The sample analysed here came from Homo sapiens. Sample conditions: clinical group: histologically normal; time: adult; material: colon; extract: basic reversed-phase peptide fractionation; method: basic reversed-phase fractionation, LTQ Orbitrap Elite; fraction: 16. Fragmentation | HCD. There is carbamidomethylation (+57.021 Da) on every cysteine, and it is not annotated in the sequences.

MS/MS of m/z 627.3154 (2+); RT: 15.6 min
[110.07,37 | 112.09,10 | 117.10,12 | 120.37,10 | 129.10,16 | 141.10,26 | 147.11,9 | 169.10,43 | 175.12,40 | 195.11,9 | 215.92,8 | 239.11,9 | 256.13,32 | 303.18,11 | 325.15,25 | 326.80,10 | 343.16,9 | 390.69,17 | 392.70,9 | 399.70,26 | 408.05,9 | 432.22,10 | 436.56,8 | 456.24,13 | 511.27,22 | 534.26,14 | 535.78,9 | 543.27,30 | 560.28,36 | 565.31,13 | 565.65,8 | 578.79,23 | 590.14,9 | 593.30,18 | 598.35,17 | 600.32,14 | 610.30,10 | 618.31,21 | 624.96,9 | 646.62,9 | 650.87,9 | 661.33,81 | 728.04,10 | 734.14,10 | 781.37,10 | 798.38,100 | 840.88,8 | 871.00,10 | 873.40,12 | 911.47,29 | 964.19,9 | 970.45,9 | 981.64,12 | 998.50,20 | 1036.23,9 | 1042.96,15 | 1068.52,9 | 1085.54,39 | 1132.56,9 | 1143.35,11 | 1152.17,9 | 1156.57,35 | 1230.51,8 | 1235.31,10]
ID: PASSLHTQEAGR
Confidence in the match: 99%
Alternative assignments: none close
Modifications: none
Elemental formula: C51H84N18O19
Monoisotopic mass: 1252.6160 Da
Source protein: Supervillin (SVIL, O95425)
Species: Homo sapiens
Matched peaks: 110.07 H immonium; 112.09 R-NH3 immonium; 141.10 a2; 169.10 b2; 175.12 y1; 239.11 HT internal; 256.13 b3; 303.18 y3; 325.15 b4-H2O; 343.16 b4; 390.69 y7-H2O++; 399.70 y7++; 432.22 y4; 456.24 b5; 534.26 y10-H2O++; 543.27 y10++; 560.28 y5; 565.31 a6; 578.79 y11++; 593.30 b6; 618.31 p-H2O++; 661.33 y6; 798.38 y7; 911.47 y8; 998.50 y9; 1085.54 y10; 1156.57 y11